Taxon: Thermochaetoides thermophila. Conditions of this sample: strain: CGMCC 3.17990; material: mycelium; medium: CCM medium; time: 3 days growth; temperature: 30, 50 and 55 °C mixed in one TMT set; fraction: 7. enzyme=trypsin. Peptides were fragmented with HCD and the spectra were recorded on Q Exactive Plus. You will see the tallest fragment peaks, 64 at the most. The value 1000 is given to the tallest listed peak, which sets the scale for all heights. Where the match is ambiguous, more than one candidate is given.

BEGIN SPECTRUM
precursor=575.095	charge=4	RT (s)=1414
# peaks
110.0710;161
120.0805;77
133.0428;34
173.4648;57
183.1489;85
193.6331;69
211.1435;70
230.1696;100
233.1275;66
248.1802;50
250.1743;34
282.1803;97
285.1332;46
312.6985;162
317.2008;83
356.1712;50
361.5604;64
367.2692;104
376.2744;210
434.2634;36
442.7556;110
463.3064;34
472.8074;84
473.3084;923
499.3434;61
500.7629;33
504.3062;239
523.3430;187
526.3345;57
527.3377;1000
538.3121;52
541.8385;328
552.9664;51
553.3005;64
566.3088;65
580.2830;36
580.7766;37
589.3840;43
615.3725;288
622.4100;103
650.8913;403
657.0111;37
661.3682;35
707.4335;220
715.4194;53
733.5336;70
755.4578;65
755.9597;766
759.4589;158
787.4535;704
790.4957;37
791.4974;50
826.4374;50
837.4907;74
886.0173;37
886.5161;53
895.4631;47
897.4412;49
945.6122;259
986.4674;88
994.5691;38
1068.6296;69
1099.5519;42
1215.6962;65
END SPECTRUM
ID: [+229.1629]-SPLPYPLAFHPDK[+229.1629]K[+229.1629] (prob. 99%)
Modifications: a TMT 6/10/11-plex tag on the N-terminus, a TMT 6/10/11-plex tag on K13 and a TMT 6/10/11-plex tag on K14; Elemental formula: C102[13C]12H176N21[15N]3O25; Intensity explained: 78%; Backbone bonds with an ion: 11 of 13; From protein: Vacuolar protein sorting/targeting protein 10 (CTHT_0009300, G0S0A2); Location: 811-824; Organism: Chaetomium thermophilum; Precursor neutral mass: 2296.351 Da
Annotation: 110.0710 [imm H], 120.0805 [imm F], 183.1489 [internal PL-CO], 211.1435 [internal PL], 230.1696 [cleaved tag], 282.1803 [internal PLA], 285.1332 [internal FH], 317.2008 [b1], 356.1712 [internal AFH], 361.5604 [y5^3], 367.2692 [y2^2], 376.2744 [y1], 434.2634 [y7^3], 473.3084 [y4^2], 499.3434 [a3], 504.3062 [y9^3], 527.3377 [b3], 541.8385 [y5^2], 566.3088 [internal PLAFH], 615.3725 [y6^2], 650.8913 [y7^2], 707.4335 [y8^2], 733.5336 [y2], 755.9597 [y9^2], 759.4589 [a5], 787.4535 [b5], 837.4907 [y10^2], 886.0173 [y11^2], 886.5161 [y11^2 iso1], 945.6122 [y4], 1068.6296 [b8], 1215.6962 [b9]